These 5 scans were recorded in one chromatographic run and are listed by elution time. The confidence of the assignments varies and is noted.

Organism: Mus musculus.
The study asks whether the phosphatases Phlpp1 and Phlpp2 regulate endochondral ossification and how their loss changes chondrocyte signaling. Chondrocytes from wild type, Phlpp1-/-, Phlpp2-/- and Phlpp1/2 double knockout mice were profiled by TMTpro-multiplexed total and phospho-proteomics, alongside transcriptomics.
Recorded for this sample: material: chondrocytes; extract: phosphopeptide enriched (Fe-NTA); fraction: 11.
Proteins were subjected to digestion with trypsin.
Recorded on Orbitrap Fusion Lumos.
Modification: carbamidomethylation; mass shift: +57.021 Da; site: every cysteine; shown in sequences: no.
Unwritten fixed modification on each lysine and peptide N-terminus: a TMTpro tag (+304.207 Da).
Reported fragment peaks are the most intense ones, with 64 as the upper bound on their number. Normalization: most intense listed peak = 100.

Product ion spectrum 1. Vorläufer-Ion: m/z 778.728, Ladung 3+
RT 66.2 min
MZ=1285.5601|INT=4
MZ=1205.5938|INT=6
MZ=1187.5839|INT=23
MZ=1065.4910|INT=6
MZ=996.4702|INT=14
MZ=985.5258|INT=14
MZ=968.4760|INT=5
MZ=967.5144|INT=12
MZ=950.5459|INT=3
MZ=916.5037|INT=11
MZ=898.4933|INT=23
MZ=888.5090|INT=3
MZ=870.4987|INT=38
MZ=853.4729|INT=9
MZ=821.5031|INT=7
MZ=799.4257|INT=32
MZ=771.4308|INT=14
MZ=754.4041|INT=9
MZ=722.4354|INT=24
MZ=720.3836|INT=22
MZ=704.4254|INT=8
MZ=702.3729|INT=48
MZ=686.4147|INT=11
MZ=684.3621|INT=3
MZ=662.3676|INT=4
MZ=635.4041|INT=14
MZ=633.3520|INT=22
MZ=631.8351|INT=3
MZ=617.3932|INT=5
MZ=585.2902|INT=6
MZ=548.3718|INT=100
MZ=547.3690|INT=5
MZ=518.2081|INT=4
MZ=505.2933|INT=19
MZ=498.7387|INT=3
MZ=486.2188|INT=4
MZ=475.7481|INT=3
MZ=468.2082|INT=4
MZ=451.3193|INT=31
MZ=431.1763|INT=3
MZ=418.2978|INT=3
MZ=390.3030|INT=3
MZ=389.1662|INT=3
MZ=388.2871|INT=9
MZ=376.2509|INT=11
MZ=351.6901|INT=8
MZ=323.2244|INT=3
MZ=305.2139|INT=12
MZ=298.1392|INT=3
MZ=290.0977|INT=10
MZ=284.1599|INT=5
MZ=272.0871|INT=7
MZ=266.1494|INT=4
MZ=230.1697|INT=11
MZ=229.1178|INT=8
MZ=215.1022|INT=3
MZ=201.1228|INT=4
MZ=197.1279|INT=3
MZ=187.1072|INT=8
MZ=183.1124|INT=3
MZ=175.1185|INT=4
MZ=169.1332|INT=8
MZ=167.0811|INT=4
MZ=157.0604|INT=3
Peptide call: AEQS(ph)PVSSDVEVSSPK, confident
Interpreted peaks:
MZ=1285.5601|INT=4 [b9]
MZ=1205.5938|INT=6 [unassigned]
MZ=1187.5839|INT=23 [b9-H3PO4]
MZ=1065.4910|INT=6 [b7-H2O]
MZ=996.4702|INT=14 [b6]
MZ=985.5258|INT=14 [b7-H3PO4]
MZ=968.4760|INT=5 [a6]
MZ=967.5144|INT=12 [unassigned]
MZ=950.5459|INT=3 [y6]
MZ=916.5037|INT=11 [unassigned]
MZ=898.4933|INT=23 [b6-H3PO4]
MZ=888.5090|INT=3 [unassigned]
MZ=870.4987|INT=38 [unassigned]
MZ=853.4729|INT=9 [unassigned]
MZ=821.5031|INT=7 [y5]
MZ=799.4257|INT=32 [b5-H3PO4]
MZ=771.4308|INT=14 [unassigned]
MZ=754.4041|INT=9 [unassigned]
MZ=722.4354|INT=24 [y4]
MZ=720.3836|INT=22 [unassigned]
MZ=704.4254|INT=8 [y4-H2O]
MZ=702.3729|INT=48 [b4-H3PO4]
MZ=686.4147|INT=11 [unassigned]
MZ=684.3621|INT=3 [unassigned]
MZ=662.3676|INT=4 [unassigned]
MZ=635.4041|INT=14 [y3]
MZ=633.3520|INT=22 [b3]
MZ=631.8351|INT=3 [unassigned]
MZ=617.3932|INT=5 [y3-H2O]
MZ=585.2902|INT=6 [int PVSSDV]
MZ=548.3718|INT=100 [y2]
MZ=547.3690|INT=5 [unassigned]
MZ=518.2081|INT=4 [unassigned]
MZ=505.2933|INT=19 [b2]
MZ=498.7387|INT=3 [unassigned]
MZ=486.2188|INT=4 [int PVSSD]
MZ=475.7481|INT=3 [unassigned]
MZ=468.2082|INT=4 [unassigned]
MZ=451.3193|INT=31 [y1]
MZ=431.1763|INT=3 [int SDVE]
MZ=418.2978|INT=3 [unassigned]
MZ=390.3030|INT=3 [unassigned]
MZ=389.1662|INT=3 [int VSSD]
MZ=388.2871|INT=9 [unassigned]
MZ=376.2509|INT=11 [b1]
MZ=351.6901|INT=8 [unassigned]
MZ=323.2244|INT=3 [unassigned]
MZ=305.2139|INT=12 [whole tag]
MZ=298.1392|INT=3 [unassigned]
MZ=290.0977|INT=10 [int SSD]
MZ=284.1599|INT=5 [int PVS]
MZ=272.0871|INT=7 [int SSD-H2O]
MZ=266.1494|INT=4 [int PVS-H2O]
MZ=230.1697|INT=11 [unassigned]
MZ=229.1178|INT=8 [int VE]
MZ=215.1022|INT=3 [int DV]
MZ=201.1228|INT=4 [int VE-CO]
MZ=197.1279|INT=3 [int PV]
MZ=187.1072|INT=8 [int VS]
MZ=183.1124|INT=3 [unassigned]
MZ=175.1185|INT=4 [unassigned]
MZ=169.1332|INT=8 [int PV-CO]
MZ=167.0811|INT=4 [unassigned]
MZ=157.0604|INT=3 [unassigned]

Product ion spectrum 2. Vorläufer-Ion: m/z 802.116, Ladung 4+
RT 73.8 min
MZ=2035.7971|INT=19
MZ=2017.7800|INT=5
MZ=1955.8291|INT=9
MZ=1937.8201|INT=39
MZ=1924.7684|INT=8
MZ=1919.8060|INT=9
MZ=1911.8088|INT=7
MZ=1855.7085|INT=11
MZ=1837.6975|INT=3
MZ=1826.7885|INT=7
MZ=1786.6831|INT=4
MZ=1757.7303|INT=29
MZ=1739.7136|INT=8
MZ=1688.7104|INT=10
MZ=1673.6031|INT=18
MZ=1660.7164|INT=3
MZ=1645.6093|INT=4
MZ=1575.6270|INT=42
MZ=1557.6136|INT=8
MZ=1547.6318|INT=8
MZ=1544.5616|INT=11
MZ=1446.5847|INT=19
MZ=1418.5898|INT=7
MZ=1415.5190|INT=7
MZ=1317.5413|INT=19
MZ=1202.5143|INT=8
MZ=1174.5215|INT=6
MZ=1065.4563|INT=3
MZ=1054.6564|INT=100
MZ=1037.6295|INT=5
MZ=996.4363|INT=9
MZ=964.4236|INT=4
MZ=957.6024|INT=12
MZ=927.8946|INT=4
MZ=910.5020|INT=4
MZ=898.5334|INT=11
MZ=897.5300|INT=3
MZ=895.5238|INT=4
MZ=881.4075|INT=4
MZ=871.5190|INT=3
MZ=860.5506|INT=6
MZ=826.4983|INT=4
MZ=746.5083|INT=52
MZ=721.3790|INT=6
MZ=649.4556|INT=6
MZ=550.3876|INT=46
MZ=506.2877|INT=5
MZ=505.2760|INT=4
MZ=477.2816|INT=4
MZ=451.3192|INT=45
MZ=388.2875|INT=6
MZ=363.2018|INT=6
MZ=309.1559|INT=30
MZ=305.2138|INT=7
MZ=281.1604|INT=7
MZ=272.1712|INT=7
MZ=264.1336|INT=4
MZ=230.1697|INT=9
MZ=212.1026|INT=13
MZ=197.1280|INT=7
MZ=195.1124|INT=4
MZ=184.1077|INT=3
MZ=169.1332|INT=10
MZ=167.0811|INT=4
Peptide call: SNSQCDS(ph)HDEEIS(ph)PTPPNPVVK, probable
Interpreted peaks:
MZ=2035.7971|INT=19 [unassigned]
MZ=2017.7800|INT=5 [unassigned]
MZ=1955.8291|INT=9 [unassigned]
MZ=1937.8201|INT=39 [unassigned]
MZ=1924.7684|INT=8 [unassigned]
MZ=1919.8060|INT=9 [unassigned]
MZ=1911.8088|INT=7 [unassigned]
MZ=1855.7085|INT=11 [b13-H3PO4]
MZ=1837.6975|INT=3 [unassigned]
MZ=1826.7885|INT=7 [unassigned]
MZ=1786.6831|INT=4 [b12]
MZ=1757.7303|INT=29 [unassigned]
MZ=1739.7136|INT=8 [unassigned]
MZ=1688.7104|INT=10 [b12-H3PO4]
MZ=1673.6031|INT=18 [b11]
MZ=1660.7164|INT=3 [unassigned]
MZ=1645.6093|INT=4 [a11]
MZ=1575.6270|INT=42 [b11-H3PO4]
MZ=1557.6136|INT=8 [unassigned]
MZ=1547.6318|INT=8 [unassigned]
MZ=1544.5616|INT=11 [b10]
MZ=1446.5847|INT=19 [b10-H3PO4]
MZ=1418.5898|INT=7 [unassigned]
MZ=1415.5190|INT=7 [b9]
MZ=1317.5413|INT=19 [b9-H3PO4]
MZ=1202.5143|INT=8 [b8-H3PO4]
MZ=1174.5215|INT=6 [unassigned]
MZ=1065.4563|INT=3 [b7-H3PO4]
MZ=1054.6564|INT=100 [y7]
MZ=1037.6295|INT=5 [y7-NH3]
MZ=996.4363|INT=9 [b6]
MZ=964.4236|INT=4 [unassigned]
MZ=957.6024|INT=12 [y6]
MZ=927.8946|INT=4 [unassigned]
MZ=910.5020|INT=4 [unassigned]
MZ=898.5334|INT=11 [unassigned]
MZ=897.5300|INT=3 [unassigned]
MZ=895.5238|INT=4 [unassigned]
MZ=881.4075|INT=4 [b5]
MZ=871.5190|INT=3 [unassigned]
MZ=860.5506|INT=6 [y5]
MZ=826.4983|INT=4 [unassigned]
MZ=746.5083|INT=52 [y4]
MZ=721.3790|INT=6 [b4]
MZ=649.4556|INT=6 [y3]
MZ=550.3876|INT=46 [y2]
MZ=506.2877|INT=5 [b2]
MZ=505.2760|INT=4 [int PPNPV]
MZ=477.2816|INT=4 [unassigned]
MZ=451.3192|INT=45 [y1]
MZ=388.2875|INT=6 [unassigned]
MZ=363.2018|INT=6 [unassigned]
MZ=309.1559|INT=30 [int PPN]
MZ=305.2138|INT=7 [whole tag]
MZ=281.1604|INT=7 [unassigned]
MZ=272.1712|INT=7 [unassigned]
MZ=264.1336|INT=4 [unassigned]
MZ=230.1697|INT=9 [unassigned]
MZ=212.1026|INT=13 [int PN]
MZ=197.1280|INT=7 [int PV]
MZ=195.1124|INT=4 [int PP]
MZ=184.1077|INT=3 [int PN-CO]
MZ=169.1332|INT=10 [int PV-CO]
MZ=167.0811|INT=4 [unassigned]

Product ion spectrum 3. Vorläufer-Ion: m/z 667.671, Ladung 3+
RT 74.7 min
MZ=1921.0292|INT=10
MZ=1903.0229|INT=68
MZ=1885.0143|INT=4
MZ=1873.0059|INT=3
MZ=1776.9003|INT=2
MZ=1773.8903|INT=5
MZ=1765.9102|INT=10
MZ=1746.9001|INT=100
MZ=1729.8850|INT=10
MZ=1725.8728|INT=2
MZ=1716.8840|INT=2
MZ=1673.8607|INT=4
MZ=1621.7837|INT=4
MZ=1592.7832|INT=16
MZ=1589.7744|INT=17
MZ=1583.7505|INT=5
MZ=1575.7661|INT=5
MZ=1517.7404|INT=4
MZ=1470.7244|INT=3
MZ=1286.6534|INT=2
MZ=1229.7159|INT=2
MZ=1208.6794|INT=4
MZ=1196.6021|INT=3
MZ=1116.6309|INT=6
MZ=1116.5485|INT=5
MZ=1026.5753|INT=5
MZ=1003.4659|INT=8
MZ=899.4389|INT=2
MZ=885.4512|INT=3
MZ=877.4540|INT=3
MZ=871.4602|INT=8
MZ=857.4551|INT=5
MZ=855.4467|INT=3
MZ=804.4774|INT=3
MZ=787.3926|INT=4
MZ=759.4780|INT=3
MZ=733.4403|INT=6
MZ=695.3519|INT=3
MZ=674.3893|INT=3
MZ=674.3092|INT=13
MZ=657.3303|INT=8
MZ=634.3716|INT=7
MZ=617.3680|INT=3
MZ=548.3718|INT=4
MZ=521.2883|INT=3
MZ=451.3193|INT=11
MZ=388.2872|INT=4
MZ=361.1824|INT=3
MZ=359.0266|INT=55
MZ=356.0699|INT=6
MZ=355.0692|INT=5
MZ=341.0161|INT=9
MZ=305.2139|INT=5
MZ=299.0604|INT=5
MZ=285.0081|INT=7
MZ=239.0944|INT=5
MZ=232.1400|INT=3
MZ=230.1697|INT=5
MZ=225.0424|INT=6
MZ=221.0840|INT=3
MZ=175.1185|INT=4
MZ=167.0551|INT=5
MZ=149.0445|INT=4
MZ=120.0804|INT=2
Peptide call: RSS(ph)GLISELPSEEGR, possible; or RS(ph)SGLISELPSEEGR, possible
Interpreted peaks for the leading candidate:
MZ=1921.0292|INT=10 [unassigned]
MZ=1903.0229|INT=68 [unassigned]
MZ=1885.0143|INT=4 [unassigned]
MZ=1873.0059|INT=3 [unassigned]
MZ=1776.9003|INT=2 [unassigned]
MZ=1773.8903|INT=5 [unassigned]
MZ=1765.9102|INT=10 [unassigned]
MZ=1746.9001|INT=100 [unassigned]
MZ=1729.8850|INT=10 [unassigned]
MZ=1725.8728|INT=2 [unassigned]
MZ=1716.8840|INT=2 [unassigned]
MZ=1673.8607|INT=4 [unassigned]
MZ=1621.7837|INT=4 [unassigned]
MZ=1592.7832|INT=16 [unassigned]
MZ=1589.7744|INT=17 [unassigned]
MZ=1583.7505|INT=5 [unassigned]
MZ=1575.7661|INT=5 [unassigned]
MZ=1517.7404|INT=4 [unassigned]
MZ=1470.7244|INT=3 [unassigned]
MZ=1286.6534|INT=2 [y12]
MZ=1229.7159|INT=2 [b9-H3PO4]
MZ=1208.6794|INT=4 [unassigned]
MZ=1196.6021|INT=3 [b8-H2O]
MZ=1116.6309|INT=6 [b8-H3PO4]
MZ=1116.5485|INT=5 [y10]
MZ=1026.5753|INT=5 [unassigned]
MZ=1003.4659|INT=8 [y9]
MZ=899.4389|INT=2 [unassigned]
MZ=885.4512|INT=3 [b5]
MZ=877.4540|INT=3 [unassigned]
MZ=871.4602|INT=8 [unassigned]
MZ=857.4551|INT=5 [a5]
MZ=855.4467|INT=3 [unassigned]
MZ=804.4774|INT=3 [unassigned]
MZ=787.3926|INT=4 [y7]
MZ=759.4780|INT=3 [unassigned]
MZ=733.4403|INT=6 [unassigned]
MZ=695.3519|INT=3 [unassigned]
MZ=674.3893|INT=3 [b4-H3PO4]
MZ=674.3092|INT=13 [y6]
MZ=657.3303|INT=8 [unassigned]
MZ=634.3716|INT=7 [unassigned]
MZ=617.3680|INT=3 [b3-H3PO4]
MZ=548.3718|INT=4 [unassigned]
MZ=521.2883|INT=3 [unassigned]
MZ=451.3193|INT=11 [unassigned]
MZ=388.2872|INT=4 [unassigned]
MZ=361.1824|INT=3 [y3]
MZ=359.0266|INT=55 [unassigned]
MZ=356.0699|INT=6 [unassigned]
MZ=355.0692|INT=5 [unassigned]
MZ=341.0161|INT=9 [unassigned]
MZ=305.2139|INT=5 [whole tag]
MZ=299.0604|INT=5 [unassigned]
MZ=285.0081|INT=7 [unassigned]
MZ=239.0944|INT=5 [unassigned]
MZ=232.1400|INT=3 [y2]
MZ=230.1697|INT=5 [unassigned]
MZ=225.0424|INT=6 [unassigned]
MZ=221.0840|INT=3 [unassigned]
MZ=175.1185|INT=4 [y1]
MZ=167.0551|INT=5 [unassigned]
MZ=149.0445|INT=4 [unassigned]
MZ=120.0804|INT=2 [unassigned]
Likely also present: SELVANNVTLPAGEQR (3+, m/z 668.03): 521.2883 = b2; 634.3716 = b3; 657.3303 = y6; 733.4403 = b4; 804.4774 = b5; 871.4602 = y8

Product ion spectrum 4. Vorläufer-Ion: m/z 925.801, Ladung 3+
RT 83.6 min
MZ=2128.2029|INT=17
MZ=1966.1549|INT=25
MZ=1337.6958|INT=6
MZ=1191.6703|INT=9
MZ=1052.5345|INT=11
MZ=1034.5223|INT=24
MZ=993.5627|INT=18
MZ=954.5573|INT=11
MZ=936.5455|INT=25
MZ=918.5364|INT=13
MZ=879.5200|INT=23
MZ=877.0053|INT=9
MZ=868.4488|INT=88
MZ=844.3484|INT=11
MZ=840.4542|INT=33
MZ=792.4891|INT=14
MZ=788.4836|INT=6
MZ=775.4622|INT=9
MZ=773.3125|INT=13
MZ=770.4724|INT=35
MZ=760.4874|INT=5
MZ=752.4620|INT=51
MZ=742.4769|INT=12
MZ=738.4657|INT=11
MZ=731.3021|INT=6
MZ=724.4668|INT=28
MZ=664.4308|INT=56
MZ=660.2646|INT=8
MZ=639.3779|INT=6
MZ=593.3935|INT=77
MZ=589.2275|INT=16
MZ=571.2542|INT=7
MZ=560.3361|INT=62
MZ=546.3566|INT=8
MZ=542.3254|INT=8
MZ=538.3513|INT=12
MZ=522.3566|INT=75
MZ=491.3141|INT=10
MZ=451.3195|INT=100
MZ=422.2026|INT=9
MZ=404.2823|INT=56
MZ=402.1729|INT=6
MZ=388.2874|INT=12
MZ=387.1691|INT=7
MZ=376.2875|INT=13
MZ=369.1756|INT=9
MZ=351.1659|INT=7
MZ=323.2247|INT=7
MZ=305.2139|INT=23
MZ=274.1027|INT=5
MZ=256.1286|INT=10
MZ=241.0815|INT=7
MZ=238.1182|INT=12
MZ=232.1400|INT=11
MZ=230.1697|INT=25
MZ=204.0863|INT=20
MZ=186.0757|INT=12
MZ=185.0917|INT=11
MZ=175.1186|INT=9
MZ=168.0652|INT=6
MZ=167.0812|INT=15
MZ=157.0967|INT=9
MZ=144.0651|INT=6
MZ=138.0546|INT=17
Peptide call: VSS(ph)PLPSPSAMSDAANSQAAAK, confident
Interpreted peaks:
MZ=2128.2029|INT=17 [unassigned]
MZ=1966.1549|INT=25 [unassigned]
MZ=1337.6958|INT=6 [y11]
MZ=1191.6703|INT=9 [unassigned]
MZ=1052.5345|INT=11 [b7]
MZ=1034.5223|INT=24 [b7-H2O]
MZ=993.5627|INT=18 [y7]
MZ=954.5573|INT=11 [b7-H3PO4]
MZ=936.5455|INT=25 [unassigned]
MZ=918.5364|INT=13 [unassigned]
MZ=879.5200|INT=23 [y6]
MZ=877.0053|INT=9 [unassigned]
MZ=868.4488|INT=88 [b5]
MZ=844.3484|INT=11 [unassigned]
MZ=840.4542|INT=33 [a5]
MZ=792.4891|INT=14 [y5]
MZ=788.4836|INT=6 [unassigned]
MZ=775.4622|INT=9 [y5-NH3]
MZ=773.3125|INT=13 [unassigned]
MZ=770.4724|INT=35 [b5-H3PO4]
MZ=760.4874|INT=5 [unassigned]
MZ=752.4620|INT=51 [unassigned]
MZ=742.4769|INT=12 [unassigned]
MZ=738.4657|INT=11 [unassigned]
MZ=731.3021|INT=6 [unassigned]
MZ=724.4668|INT=28 [unassigned]
MZ=664.4308|INT=56 [y4]
MZ=660.2646|INT=8 [unassigned]
MZ=639.3779|INT=6 [unassigned]
MZ=593.3935|INT=77 [y3]
MZ=589.2275|INT=16 [int PSAMSD]
MZ=571.2542|INT=7 [int PSPSAM]
MZ=560.3361|INT=62 [b3-H3PO4]
MZ=546.3566|INT=8 [unassigned]
MZ=542.3254|INT=8 [unassigned]
MZ=538.3513|INT=12 [unassigned]
MZ=522.3566|INT=75 [y2]
MZ=491.3141|INT=10 [b2]
MZ=451.3195|INT=100 [y1]
MZ=422.2026|INT=9 [unassigned]
MZ=404.2823|INT=56 [b1]
MZ=402.1729|INT=6 [unassigned]
MZ=388.2874|INT=12 [unassigned]
MZ=387.1691|INT=7 [int PSAM]
MZ=376.2875|INT=13 [a1]
MZ=369.1756|INT=9 [int PSPS]
MZ=351.1659|INT=7 [unassigned]
MZ=323.2247|INT=7 [unassigned]
MZ=305.2139|INT=23 [whole tag]
MZ=274.1027|INT=5 [int SDA]
MZ=256.1286|INT=10 [int PSA]
MZ=241.0815|INT=7 [unassigned]
MZ=238.1182|INT=12 [int PSA-H2O]
MZ=232.1400|INT=11 [unassigned]
MZ=230.1697|INT=25 [unassigned]
MZ=204.0863|INT=20 [unassigned]
MZ=186.0757|INT=12 [unassigned]
MZ=185.0917|INT=11 [int PS]
MZ=175.1186|INT=9 [unassigned]
MZ=168.0652|INT=6 [unassigned]
MZ=167.0812|INT=15 [int PS-H2O]
MZ=157.0967|INT=9 [int PS-CO]
MZ=144.0651|INT=6 [unassigned]
MZ=138.0546|INT=17 [unassigned]

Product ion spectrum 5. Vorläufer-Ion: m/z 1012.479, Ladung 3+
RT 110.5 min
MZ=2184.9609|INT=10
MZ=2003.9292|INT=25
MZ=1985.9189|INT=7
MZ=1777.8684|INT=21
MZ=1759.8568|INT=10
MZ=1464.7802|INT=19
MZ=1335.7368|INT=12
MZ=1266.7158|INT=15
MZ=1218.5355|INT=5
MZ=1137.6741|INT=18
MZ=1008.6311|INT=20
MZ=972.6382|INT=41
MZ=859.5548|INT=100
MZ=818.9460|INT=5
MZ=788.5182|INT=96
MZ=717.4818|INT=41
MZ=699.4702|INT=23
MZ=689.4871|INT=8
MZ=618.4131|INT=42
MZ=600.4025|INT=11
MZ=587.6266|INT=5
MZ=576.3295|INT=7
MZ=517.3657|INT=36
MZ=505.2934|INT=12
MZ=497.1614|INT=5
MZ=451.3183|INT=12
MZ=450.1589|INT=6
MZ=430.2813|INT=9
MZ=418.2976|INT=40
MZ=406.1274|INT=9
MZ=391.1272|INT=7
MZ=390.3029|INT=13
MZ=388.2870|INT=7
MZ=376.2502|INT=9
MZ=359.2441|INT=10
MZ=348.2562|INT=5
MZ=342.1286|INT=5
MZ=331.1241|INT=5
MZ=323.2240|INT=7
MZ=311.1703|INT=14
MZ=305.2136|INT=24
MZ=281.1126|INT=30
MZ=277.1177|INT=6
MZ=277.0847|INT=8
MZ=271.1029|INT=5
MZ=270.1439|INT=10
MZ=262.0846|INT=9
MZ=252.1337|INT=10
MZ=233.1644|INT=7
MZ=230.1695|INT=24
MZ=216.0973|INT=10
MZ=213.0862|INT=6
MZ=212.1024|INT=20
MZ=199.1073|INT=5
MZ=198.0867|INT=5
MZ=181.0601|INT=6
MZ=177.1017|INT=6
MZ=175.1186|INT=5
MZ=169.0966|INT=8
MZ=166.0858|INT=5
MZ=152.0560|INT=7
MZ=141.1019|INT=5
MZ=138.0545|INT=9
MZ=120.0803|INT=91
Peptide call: IVTVAAISQDSNPAT(ph)PNVSTNM(ox)EEF, possible; or IVTVAAISQDSNPATPNVS(ph)TNM(ox)EEF, unlikely; or IVTVAAISQDS(ph)NPATPNVSTNM(ox)EEF, unlikely; or IVTVAAIS(ph)QDSNPATPNVSTNM(ox)EEF, unlikely
Interpreted peaks for the leading candidate:
MZ=2184.9609|INT=10 [unassigned]
MZ=2003.9292|INT=25 [unassigned]
MZ=1985.9189|INT=7 [unassigned]
MZ=1777.8684|INT=21 [unassigned]
MZ=1759.8568|INT=10 [unassigned]
MZ=1464.7802|INT=19 [unassigned]
MZ=1335.7368|INT=12 [unassigned]
MZ=1266.7158|INT=15 [unassigned]
MZ=1218.5355|INT=5 [unassigned]
MZ=1137.6741|INT=18 [unassigned]
MZ=1008.6311|INT=20 [unassigned]
MZ=972.6382|INT=41 [b7]
MZ=859.5548|INT=100 [b6]
MZ=818.9460|INT=5 [unassigned]
MZ=788.5182|INT=96 [b5]
MZ=717.4818|INT=41 [b4]
MZ=699.4702|INT=23 [b4-H2O]
MZ=689.4871|INT=8 [a4]
MZ=618.4131|INT=42 [b3]
MZ=600.4025|INT=11 [b3-H2O]
MZ=587.6266|INT=5 [unassigned]
MZ=576.3295|INT=7 [unassigned]
MZ=517.3657|INT=36 [b2]
MZ=505.2934|INT=12 [unassigned]
MZ=497.1614|INT=5 [unassigned]
MZ=451.3183|INT=12 [unassigned]
MZ=450.1589|INT=6 [unassigned]
MZ=430.2813|INT=9 [unassigned]
MZ=418.2976|INT=40 [b1]
MZ=406.1274|INT=9 [int M(ox)EE]
MZ=391.1272|INT=7 [int NM(ox)E]
MZ=390.3029|INT=13 [a1]
MZ=388.2870|INT=7 [unassigned]
MZ=376.2502|INT=9 [unassigned]
MZ=359.2441|INT=10 [unassigned]
MZ=348.2562|INT=5 [unassigned]
MZ=342.1286|INT=5 [unassigned]
MZ=331.1241|INT=5 [int SQD]
MZ=323.2240|INT=7 [unassigned]
MZ=311.1703|INT=14 [int PNV]
MZ=305.2136|INT=24 [whole tag]
MZ=281.1126|INT=30 [unassigned]
MZ=277.1177|INT=6 [y2-H2O]
MZ=277.0847|INT=8 [int M(ox)E]
MZ=271.1029|INT=5 [unassigned]
MZ=270.1439|INT=10 [unassigned]
MZ=262.0846|INT=9 [int NM(ox)]
MZ=252.1337|INT=10 [unassigned]
MZ=233.1644|INT=7 [unassigned]
MZ=230.1695|INT=24 [unassigned]
MZ=216.0973|INT=10 [int SQ]
MZ=213.0862|INT=6 [unassigned]
MZ=212.1024|INT=20 [int NP]
MZ=199.1073|INT=5 [unassigned]
MZ=198.0867|INT=5 [int SQ-H2O]
MZ=181.0601|INT=6 [unassigned]
MZ=177.1017|INT=6 [unassigned]
MZ=175.1186|INT=5 [unassigned]
MZ=169.0966|INT=8 [int PA]
MZ=166.0858|INT=5 [y1]
MZ=152.0560|INT=7 [unassigned]
MZ=141.1019|INT=5 [int PA-CO]
MZ=138.0545|INT=9 [unassigned]
MZ=120.0803|INT=91 [immonium F]